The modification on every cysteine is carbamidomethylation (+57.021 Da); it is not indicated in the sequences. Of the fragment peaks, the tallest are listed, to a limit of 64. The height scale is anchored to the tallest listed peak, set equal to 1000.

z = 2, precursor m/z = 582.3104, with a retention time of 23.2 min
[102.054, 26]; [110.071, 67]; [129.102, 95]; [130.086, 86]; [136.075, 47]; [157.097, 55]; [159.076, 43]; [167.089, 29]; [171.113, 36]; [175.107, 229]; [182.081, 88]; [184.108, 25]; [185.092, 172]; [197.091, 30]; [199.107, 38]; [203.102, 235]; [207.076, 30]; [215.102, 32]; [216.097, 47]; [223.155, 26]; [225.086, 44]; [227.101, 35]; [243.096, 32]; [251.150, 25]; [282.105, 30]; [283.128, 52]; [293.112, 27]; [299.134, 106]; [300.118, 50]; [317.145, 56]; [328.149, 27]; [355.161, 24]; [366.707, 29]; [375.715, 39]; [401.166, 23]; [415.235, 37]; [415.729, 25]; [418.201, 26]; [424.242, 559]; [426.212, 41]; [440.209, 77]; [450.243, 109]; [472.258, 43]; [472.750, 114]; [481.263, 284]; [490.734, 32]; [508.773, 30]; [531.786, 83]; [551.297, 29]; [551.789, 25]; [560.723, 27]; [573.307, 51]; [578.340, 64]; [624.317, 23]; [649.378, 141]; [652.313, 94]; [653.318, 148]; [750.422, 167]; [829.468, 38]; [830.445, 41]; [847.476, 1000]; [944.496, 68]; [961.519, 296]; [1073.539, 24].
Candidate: TTNPTAKRQF (prob. 99%)
PTMs: none | Calculated monoisotopic mass: 1162.6095 Da | Precursor error: -2.8 ppm | Matched intensity: 73%
Explained peaks:
ion	m/z
y3	450.243
y4	578.340
y5	649.378
y6	750.422
y6++	375.715
y7	847.476
y7++	424.242
y8	961.519
y8++	481.263
y9++	531.786
b2	203.102
b3	317.145
y6-H2O++	366.707
y7-H2O	829.468
y7-NH3	830.445
y7-H2O++	415.235
y7-NH3++	415.729
y8-NH3	944.496
y8-H2O++	472.258
y8-NH3++	472.750
b2-H2O	185.092
b3-H2O	299.134
b3-NH3	300.118
a2	175.107
parent-H2O++	573.307
internal-PT-CO	171.113
internal-PT	199.107
internal-TN	216.097

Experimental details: Organism(s): Homo sapiens. Fragmentation was carried out by HCD.